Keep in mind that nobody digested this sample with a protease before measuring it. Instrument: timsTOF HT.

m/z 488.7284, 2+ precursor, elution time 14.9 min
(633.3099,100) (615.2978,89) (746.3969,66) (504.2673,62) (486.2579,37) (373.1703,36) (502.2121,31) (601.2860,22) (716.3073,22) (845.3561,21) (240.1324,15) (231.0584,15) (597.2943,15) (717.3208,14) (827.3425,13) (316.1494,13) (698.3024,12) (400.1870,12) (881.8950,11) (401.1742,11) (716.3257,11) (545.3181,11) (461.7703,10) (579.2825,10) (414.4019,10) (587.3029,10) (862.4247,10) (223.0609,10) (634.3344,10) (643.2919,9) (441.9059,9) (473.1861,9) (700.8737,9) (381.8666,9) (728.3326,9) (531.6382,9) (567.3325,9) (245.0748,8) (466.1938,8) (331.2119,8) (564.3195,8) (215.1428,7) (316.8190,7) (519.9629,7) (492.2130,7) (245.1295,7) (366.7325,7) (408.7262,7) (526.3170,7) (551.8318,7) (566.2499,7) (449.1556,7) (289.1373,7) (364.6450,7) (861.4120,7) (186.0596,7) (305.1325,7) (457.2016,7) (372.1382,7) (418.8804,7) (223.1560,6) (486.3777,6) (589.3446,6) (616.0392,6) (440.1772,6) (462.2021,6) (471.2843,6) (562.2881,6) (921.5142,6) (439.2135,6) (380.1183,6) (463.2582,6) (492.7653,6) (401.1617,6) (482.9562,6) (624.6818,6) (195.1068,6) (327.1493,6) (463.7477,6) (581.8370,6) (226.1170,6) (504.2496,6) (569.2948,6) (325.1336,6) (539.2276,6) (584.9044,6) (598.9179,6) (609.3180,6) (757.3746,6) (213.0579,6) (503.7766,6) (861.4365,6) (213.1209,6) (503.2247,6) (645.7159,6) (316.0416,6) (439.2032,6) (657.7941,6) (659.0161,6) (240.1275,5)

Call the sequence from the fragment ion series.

Precursor (2+) at m/z 488.7284: neutral mass 975.442 Da.

Here is the y series, read from the C-terminus and starting from water plus a proton (19.018):
y 504.2673: +485.2495 = unidentified residues
y 633.3099: +129.0426 = E
y 746.3969: +113.0870 = L/I
y 861.4120: +115.0151 = D
Intact peptide (MH+) less the final y ion: 115.04 = D

b ions read from the N-terminal end; the starting point is a proton (1.007):
b2 231.0584: +230.0511 = perhaps D + D
b4 473.1861: +242.1277 = possibly E + L/I, or K + N (order not shown)
b5 601.2860: +128.0999 = K
b6 716.3073: +115.0213 = D
b7 845.3561: +129.0488 = E
Delta (MH+ - H2O - last b): 113.08 = L/I

We match the spectrum to DDLEKDEL, calculated mass 975.440 Da. These steps cannot tell L from I.

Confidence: very high, 99%
Peak assignments: 231.0584 b2, 245.0748 int. DE, 316.1494 a3, 373.1703 int. EKD, 473.1861 b4, 486.2579 y4-H2O, 502.2121 int. EKDE, 504.2673 y4, 601.2860 b5, 615.2978 y5-H2O, 633.3099 y5, 698.3024 b6-H2O, 716.3073 b6, 746.3969 y6, 827.3425 b7-H2O, 845.3561 b7, 861.4120 y7